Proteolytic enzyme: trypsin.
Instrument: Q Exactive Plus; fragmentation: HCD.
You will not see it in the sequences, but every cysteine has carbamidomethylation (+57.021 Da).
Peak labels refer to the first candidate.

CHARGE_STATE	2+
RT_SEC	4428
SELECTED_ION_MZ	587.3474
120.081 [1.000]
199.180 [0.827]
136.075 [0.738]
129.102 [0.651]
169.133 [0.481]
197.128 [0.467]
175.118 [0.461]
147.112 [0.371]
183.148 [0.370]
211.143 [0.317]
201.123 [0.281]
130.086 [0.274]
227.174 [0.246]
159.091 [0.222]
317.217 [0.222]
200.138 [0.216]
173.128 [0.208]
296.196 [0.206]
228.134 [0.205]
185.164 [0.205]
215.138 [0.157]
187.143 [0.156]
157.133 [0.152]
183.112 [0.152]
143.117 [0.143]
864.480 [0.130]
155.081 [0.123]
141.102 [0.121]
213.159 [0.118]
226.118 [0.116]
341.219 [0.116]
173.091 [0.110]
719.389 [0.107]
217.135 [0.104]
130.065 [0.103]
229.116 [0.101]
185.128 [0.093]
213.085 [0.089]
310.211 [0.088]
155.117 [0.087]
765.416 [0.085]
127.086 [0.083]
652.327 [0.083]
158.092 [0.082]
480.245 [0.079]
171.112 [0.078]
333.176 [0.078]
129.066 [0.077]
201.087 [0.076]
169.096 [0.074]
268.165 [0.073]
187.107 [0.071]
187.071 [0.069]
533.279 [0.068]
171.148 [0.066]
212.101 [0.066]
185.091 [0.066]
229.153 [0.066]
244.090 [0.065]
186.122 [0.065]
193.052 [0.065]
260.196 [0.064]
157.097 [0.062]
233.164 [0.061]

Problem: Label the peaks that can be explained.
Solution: y1 = 147.112; y3 = 333.176; y4 = 480.245; y6 = 652.327; y7 = 765.416; y8 = 864.480; b2 = 211.143; b3 = 310.211; y1-H2O = 129.102; y1-NH3 = 130.086; a2 = 183.148; internal PVV = 296.196; imm F = 120.081

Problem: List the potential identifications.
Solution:
- IPVVITAFADK - secure, 99%